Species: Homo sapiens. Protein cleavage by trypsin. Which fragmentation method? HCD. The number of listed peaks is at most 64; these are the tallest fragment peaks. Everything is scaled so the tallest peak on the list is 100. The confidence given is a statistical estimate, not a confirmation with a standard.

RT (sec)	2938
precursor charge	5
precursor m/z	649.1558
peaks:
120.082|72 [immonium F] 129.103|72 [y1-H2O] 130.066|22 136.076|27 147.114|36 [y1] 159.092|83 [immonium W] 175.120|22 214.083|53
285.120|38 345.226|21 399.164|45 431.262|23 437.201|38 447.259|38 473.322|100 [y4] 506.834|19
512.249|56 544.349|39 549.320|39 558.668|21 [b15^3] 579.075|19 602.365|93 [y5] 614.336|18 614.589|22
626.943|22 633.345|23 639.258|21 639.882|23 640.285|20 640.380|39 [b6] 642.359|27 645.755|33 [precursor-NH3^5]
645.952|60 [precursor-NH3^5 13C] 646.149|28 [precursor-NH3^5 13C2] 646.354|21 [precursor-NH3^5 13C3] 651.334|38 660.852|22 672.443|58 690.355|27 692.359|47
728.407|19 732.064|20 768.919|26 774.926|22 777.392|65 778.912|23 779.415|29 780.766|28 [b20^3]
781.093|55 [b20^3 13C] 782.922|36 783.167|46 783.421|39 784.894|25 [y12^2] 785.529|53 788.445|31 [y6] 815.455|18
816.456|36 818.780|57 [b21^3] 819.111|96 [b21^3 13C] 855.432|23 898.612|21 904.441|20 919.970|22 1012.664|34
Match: LGNLKNGVKDIQKHKWFEGFNWEGLRK - very likely, 90%
PTMs: none
Elemental formula: C150H229N43O38
Precursor neutral mass: 3240.743 Da